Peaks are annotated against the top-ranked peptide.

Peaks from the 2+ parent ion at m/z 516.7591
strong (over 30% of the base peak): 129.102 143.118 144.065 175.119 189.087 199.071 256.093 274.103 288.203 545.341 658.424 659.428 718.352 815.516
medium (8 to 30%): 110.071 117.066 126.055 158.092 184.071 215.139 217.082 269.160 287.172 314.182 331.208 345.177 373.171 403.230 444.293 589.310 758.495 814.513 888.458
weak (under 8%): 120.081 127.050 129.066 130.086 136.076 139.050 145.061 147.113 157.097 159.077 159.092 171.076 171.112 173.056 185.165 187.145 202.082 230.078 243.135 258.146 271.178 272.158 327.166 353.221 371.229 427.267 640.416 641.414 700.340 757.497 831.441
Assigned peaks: y_1+ (175.119), y_2+ (288.203), y_3+ (403.230), y_4+ (589.310), y_5+ (718.352), y_6+ (831.441), y_7+ (888.458), b_2+ (145.061), b_3+ (202.082), y_1-NH3+ (158.092), y_2-NH3+ (271.178), y_5-H2O+ (700.340), b_2-H2O+ (127.050), b_3-H2O+ (184.071), a_2+ (117.066), int(SGI) (258.146), immonium W (159.092)
ID: GSGIEWDLR
Estimated probability: 99%
Mods: none; Formula: C45H69N13O15; Monoisotopic mass: 1031.5036 Da; Precursor error: +0.0 ppm; Intensity explained: 25%; Bonds covered: 7 of 8; From protein: NADH-quinone oxidoreductase subunit D (nuoD, Q1LPW0); Position in protein: 247-255; Observed mass: 1031.504 Da; Residues the ladder does not order: G1-S2
Probable co-eluting peptide: DTGVITLGVR, charge 2, m/z 515.80; its peaks: b_2+ (217.082), b_3+ (274.103), y_3+ (331.208), b_4+ (373.171), y_4+ (444.293), y_5+ (545.341), y_6+ (658.424), y_7+ (757.497), y_8+ (814.513)

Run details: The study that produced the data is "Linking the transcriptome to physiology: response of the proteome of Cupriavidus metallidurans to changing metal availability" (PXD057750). Sample organism: Cupriavidus metallidurans CH34. Experimental condition: medium: Tris-buffered mineral salt medium with sodium gluconate. Digestion: trypsin. Fragment spectra were generated by HCD and measured on Orbitrap Exploris 480.